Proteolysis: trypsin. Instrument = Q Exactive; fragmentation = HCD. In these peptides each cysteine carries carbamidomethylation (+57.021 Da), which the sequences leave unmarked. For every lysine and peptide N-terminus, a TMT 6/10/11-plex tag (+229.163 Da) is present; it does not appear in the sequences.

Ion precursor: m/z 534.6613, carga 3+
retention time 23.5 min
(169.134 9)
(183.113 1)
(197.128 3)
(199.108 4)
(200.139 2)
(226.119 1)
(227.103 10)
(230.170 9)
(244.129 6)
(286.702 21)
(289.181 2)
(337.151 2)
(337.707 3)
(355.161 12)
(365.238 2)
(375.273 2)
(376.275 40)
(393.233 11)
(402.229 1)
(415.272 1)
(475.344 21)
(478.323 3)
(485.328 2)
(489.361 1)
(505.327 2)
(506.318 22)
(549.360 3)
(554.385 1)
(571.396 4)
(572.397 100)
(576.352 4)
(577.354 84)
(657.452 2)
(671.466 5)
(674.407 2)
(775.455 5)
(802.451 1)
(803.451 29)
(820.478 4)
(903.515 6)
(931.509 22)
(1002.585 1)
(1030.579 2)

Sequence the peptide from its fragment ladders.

Precursor m/z = 534.6613, charge = 3+, neutral mass = 1600.962 Da.

Stepping through the y ions from the C-terminus, beginning from water plus a proton (19.018):
y1 376.275: +357.257 = K(+229.16)
y2 475.344: +99.069 = V
y3 572.397: +97.053 = P
y4 671.466: +99.069 = V
Delta mass, final y ion to intact peptide (MH+): 930.50 = a gap of unknown composition

b series, N-terminal residue first, counted from a proton (1.007):
b1 393.233: +392.226 = Y with the terminal +229.16
b2 506.318: +113.085 = L/I
b3 577.354: +71.036 = A
b4 674.407: +97.053 = P
b5 803.451: +129.044 = E
b6 931.509: +128.058 = Q
b7 1030.579: +99.070 = V
Delta (MH+ - H2O - last b): 553.38 = a gap of unknown composition

Calculated mass 1600.959 Da; matched peptide YIAPEQVPVK. The mass differences alone cannot distinguish L from I.

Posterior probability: 0.99
Annotated peaks: int VP-CO 169.134 | int VP 197.128 | int PE-CO 199.108 | int PE 227.103 | cleaved tag 230.170 | y3^2+ 286.702 | int PEQ-H2O 337.151 | int PEQ 355.161 | a1 365.238 | y1 376.275 | b1 393.233 | y2 475.344 | a2 478.323 | b2 506.318 | a3 549.360 | y3-H2O 554.385 | y3 572.397 | b3 577.354 | y4 671.466 | b4 674.407 | a5 775.455 | b5 803.451 | a6 903.515 | b6 931.509 | a7 1002.585 | b7 1030.579